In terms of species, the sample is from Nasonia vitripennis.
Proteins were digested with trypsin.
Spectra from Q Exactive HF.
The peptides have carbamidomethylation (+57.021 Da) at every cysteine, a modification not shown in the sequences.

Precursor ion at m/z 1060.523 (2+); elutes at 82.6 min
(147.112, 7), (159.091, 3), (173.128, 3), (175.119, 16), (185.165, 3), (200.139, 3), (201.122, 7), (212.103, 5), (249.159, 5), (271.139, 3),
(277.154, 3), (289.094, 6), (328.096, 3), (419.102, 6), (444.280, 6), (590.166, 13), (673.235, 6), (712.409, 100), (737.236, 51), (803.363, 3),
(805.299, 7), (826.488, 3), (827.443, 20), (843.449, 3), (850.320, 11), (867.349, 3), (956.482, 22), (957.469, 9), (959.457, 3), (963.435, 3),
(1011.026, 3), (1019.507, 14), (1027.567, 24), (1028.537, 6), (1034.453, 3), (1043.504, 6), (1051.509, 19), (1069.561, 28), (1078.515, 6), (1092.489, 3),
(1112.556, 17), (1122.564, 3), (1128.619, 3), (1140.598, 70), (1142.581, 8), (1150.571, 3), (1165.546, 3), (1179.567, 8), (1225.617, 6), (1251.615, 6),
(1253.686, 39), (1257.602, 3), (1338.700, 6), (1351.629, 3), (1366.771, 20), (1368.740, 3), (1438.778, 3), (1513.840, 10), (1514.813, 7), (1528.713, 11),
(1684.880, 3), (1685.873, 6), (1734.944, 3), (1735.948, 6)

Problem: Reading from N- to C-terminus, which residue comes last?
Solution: R (arginine).

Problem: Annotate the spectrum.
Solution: 175.119 [y(1)] | 712.409 [y(6)] | 827.443 [y(7)] | 956.482 [y(8)] | 1069.561 [y(9)] | 1140.598 [y(10)] | 1253.686 [y(11)] | 1366.771 [y(12)] | 1513.840 [y(13)] | 1684.880 [y(15)] | 289.094 [b(2)] | 867.349 [b(7)] | 419.102 [b(3)-NH3] | 590.166 [b(5)-NH3] | 737.236 [b(6)-NH3] | 850.320 [b(7)-NH3] | 1034.453 [b(9)-NH3] | 1051.509 [parent-H2O(2+)] | 212.103 [int. PN] | 1685.873 [y(15)+i]

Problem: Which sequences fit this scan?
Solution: QCM[Oxidation]GNFLIALEDPNLNVR (confidence 90%)

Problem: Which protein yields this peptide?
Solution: TATA-binding protein interacting (TIP20) domain-containing protein (A0A7M7G789), residues 1009 to 1026.

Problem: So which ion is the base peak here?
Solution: m/z 712.409 is assigned as y(6), that is, the last 6 residues (PNLNVR), charge 1+.

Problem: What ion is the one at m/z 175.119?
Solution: Ion: y(1). m/z: 175.119. Corresponds to the last residue (R), charge 1+.

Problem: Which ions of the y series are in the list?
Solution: y1, y6, y7, y8, y9, y10, y11, y12, y13 and y15.